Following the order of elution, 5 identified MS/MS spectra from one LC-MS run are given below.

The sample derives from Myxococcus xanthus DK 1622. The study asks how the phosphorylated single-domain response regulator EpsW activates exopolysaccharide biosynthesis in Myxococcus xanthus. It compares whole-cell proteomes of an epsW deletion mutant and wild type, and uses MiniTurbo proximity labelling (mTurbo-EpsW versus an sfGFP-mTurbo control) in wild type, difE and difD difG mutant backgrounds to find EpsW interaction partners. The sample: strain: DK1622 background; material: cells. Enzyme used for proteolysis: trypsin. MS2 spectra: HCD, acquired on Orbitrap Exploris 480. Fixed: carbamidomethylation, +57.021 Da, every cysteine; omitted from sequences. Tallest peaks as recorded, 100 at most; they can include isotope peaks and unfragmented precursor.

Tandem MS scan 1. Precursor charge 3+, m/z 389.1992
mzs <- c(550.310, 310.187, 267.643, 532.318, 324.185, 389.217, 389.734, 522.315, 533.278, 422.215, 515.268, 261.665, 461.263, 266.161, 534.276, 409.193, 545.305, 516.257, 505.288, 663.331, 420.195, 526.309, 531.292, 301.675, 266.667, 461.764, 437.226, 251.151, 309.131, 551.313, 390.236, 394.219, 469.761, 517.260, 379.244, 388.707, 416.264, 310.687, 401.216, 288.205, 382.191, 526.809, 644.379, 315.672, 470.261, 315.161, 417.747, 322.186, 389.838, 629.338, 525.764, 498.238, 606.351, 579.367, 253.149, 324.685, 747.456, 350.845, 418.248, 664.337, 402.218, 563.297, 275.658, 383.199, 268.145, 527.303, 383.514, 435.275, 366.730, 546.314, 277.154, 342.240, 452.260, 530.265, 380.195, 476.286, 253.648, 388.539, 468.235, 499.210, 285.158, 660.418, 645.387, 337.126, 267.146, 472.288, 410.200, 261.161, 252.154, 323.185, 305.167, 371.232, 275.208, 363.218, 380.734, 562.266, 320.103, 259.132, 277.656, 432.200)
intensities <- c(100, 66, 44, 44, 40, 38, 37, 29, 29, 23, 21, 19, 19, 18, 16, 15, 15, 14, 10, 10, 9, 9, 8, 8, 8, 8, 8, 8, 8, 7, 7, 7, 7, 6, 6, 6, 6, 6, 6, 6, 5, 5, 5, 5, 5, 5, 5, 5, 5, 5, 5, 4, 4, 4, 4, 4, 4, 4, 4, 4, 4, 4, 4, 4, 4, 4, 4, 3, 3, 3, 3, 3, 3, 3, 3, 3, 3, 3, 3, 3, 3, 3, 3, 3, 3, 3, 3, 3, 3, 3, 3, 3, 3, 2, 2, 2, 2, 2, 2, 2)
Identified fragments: 266.667 y4^2, 305.167 y2-NH3, 309.131 b6-NH3^2, 322.186 y2, 417.747 y7^2, 418.248 y7^2+i, 435.275 y3, 452.260 y8-H2O^2, 461.263 y8^2, 461.764 y8^2+i, 532.318 y4, 660.418 y5, 747.456 y6
Plausible peptides:
- DESSSKPLFR, strong
Modified residues: none | Explained intensity: 12% | Precursor neutral mass: 1164.576 Da | Order not fixed by the main ion series: D1-E2, F9-R10
Further peaks fit a co-eluting peptide: KHGNIPL [z=2] - 266.161 b2, 323.185 b3, 342.240 y3, 437.226 b4, 550.310 b5

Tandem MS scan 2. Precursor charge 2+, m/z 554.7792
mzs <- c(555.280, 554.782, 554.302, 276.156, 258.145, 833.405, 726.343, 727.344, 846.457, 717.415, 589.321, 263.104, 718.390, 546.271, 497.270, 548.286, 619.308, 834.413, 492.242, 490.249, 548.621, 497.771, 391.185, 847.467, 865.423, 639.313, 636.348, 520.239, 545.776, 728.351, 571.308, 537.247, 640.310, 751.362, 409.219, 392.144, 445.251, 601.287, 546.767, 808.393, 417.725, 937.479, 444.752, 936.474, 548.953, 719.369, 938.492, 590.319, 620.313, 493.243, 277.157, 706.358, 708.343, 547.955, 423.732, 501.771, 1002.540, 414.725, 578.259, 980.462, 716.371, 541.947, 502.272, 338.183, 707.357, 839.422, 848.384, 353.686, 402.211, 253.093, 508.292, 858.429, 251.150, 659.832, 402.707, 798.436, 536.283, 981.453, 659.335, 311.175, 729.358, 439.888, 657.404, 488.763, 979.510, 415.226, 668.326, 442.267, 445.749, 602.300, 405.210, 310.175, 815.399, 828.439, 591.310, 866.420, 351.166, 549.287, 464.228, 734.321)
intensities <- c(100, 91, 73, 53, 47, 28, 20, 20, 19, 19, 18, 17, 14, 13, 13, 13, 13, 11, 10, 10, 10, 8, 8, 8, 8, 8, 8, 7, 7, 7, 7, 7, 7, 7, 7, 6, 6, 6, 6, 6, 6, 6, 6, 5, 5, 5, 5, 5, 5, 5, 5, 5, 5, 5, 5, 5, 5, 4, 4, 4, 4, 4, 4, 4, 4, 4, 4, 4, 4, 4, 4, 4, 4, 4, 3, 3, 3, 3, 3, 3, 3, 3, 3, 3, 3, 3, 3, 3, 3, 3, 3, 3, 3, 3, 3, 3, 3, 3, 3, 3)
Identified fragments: 258.145 y2-H2O, 263.104 b2, 276.156 y2, 277.157 y2+i, 391.185 y3, 392.144 b3, 414.725 y7-H2O^2, 415.226 y7-H2O^2+i, 423.732 y7^2, 442.267 int(KVVD), 488.763 y8-NH3^2, 490.249 y4, 497.270 y8^2, 497.771 y8^2+i, 520.239 b4, 545.776 precursor-H2O^2, 546.271 precursor-NH3^2, 554.782 precursor^2, 555.280 precursor^2+i, 571.308 y5-H2O, 589.321 y5, 601.287 b5-H2O, 619.308 b5, 620.313 b5+i, 717.415 y6, 718.390 b6, 815.399 b7-H2O, 828.439 y7-H2O, 833.405 b7, 834.413 b7+i, 846.457 y7, 847.467 y7+i
Plausible peptides:
- DFEKVVDEK, very strong
Modified residues: none | Explained intensity: 57% | Precursor neutral mass: 1107.544 Da | Order not fixed by the main ion series: E8-K9
Further peaks fit a co-eluting peptide: QTLHDKPISFSTER [z=3] - 405.210 y3, 492.242 y4, 639.313 y5, 726.343 y6, 839.422 y7, 936.474 y8

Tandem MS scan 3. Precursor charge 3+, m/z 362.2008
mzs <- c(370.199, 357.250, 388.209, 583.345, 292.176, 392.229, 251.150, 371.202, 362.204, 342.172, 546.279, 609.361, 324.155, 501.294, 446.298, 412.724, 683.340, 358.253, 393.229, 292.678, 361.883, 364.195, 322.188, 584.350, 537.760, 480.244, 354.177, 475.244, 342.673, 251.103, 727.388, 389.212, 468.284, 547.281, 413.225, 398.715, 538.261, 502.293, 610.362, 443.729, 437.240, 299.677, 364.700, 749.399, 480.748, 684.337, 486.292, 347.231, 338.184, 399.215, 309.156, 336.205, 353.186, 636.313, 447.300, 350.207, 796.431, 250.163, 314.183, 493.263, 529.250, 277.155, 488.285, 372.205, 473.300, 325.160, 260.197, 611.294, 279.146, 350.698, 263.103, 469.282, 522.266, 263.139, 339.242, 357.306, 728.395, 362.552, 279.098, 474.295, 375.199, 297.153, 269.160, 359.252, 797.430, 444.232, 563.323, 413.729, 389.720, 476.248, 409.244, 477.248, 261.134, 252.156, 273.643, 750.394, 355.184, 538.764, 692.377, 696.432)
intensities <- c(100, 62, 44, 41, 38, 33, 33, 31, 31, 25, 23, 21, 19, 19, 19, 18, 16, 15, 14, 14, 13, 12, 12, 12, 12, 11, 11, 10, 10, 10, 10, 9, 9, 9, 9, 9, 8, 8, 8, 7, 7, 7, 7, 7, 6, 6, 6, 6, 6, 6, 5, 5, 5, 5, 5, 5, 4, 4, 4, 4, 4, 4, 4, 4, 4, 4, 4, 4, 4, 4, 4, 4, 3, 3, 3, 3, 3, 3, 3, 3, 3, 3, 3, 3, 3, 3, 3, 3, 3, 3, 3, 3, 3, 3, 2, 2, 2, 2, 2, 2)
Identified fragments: 322.188 y2, 336.205 b3, 362.204 precursor^3, 375.199 y6^2, 443.729 y7^2, 444.232 y7^2+i, 493.263 y8^2, 522.266 y4, 563.323 b5, 636.313 y5, 692.377 b6, 749.399 y6
Plausible peptides:
- VVHLNEAFR, strong
Modified residues: none | Explained intensity: 8% | Precursor neutral mass: 1083.581 Da | Order not fixed by the main ion series: F8-R9
Further peaks fit a co-eluting peptide: HIHLPEPIK [z=3] - 251.150 b2, 260.197 y2, 357.250 y3, 388.209 b3, 486.292 y4, 501.294 b4, 583.345 y5, 696.432 y6, 727.388 b6

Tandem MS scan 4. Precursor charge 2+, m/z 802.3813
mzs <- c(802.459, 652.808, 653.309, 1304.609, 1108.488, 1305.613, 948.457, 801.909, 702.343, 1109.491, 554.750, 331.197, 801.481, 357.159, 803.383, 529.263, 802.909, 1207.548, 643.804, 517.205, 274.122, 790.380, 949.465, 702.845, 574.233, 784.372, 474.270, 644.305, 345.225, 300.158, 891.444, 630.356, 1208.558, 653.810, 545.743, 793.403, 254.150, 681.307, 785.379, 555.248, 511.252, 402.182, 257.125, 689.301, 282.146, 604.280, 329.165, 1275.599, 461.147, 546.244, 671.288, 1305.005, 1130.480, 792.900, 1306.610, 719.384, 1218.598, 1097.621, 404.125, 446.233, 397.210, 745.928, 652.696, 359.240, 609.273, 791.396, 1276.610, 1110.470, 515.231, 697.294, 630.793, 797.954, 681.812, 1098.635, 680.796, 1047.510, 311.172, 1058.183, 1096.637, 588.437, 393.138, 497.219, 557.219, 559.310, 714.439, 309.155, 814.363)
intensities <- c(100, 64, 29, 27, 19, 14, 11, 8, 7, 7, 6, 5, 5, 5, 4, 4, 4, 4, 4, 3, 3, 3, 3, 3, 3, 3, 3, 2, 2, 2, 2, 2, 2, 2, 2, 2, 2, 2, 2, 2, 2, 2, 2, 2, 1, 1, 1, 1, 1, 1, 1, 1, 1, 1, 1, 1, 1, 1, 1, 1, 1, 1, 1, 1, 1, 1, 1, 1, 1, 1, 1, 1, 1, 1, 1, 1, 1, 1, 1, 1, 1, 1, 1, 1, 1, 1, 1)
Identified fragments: 282.146 b3-H2O, 300.158 b3, 345.225 y3, 357.159 int(PVC), 397.210 b4, 474.270 y4, 515.231 int(PVCGT), 545.743 y10-H2O^2, 546.244 y10-H2O^2+i, 554.750 y10^2, 555.248 y10^2+i, 604.280 y11^2, 630.356 y6, 643.804 y12-H2O^2, 644.305 y12-H2O^2+i, 652.808 y12^2, 653.309 y12^2+i, 653.810 y12^2+2i, 702.343 y13^2, 702.845 y13^2+i, 790.380 y7, 814.363 b8, 891.444 y8, 948.457 y9, 949.465 y9+i, 1108.488 y10, 1109.491 y10+i, 1130.480 b11, 1207.548 y11, 1208.558 y11+i, 1304.609 y12, 1305.613 y12+i, 1306.610 y12+2i
Plausible peptides:
- EAVPVCGTCGVEAVR, very strong
Modified residues: only the fixed ones | Explained intensity: 56% | Precursor neutral mass: 1602.748 Da | Order not fixed by the main ion series: E1-A2, G10-V11, A13-R15

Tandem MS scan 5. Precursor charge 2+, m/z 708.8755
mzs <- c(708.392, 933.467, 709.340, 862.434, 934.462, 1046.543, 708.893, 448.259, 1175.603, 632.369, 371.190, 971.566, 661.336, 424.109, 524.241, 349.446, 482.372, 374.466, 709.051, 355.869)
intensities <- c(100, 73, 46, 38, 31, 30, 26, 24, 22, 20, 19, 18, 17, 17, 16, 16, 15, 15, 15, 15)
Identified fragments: 371.190 b4, 448.259 y4, 632.369 y6, 862.434 y8, 933.467 y9, 934.462 y9+i, 1046.543 y10, 1175.603 y11
Plausible peptides:
- GLAELADDIAGMIK, strong
Modified residues: none | Explained intensity: 45% | Precursor neutral mass: 1415.736 Da | Order not fixed by the main ion series: G1-A3, I9-A10, G11-K14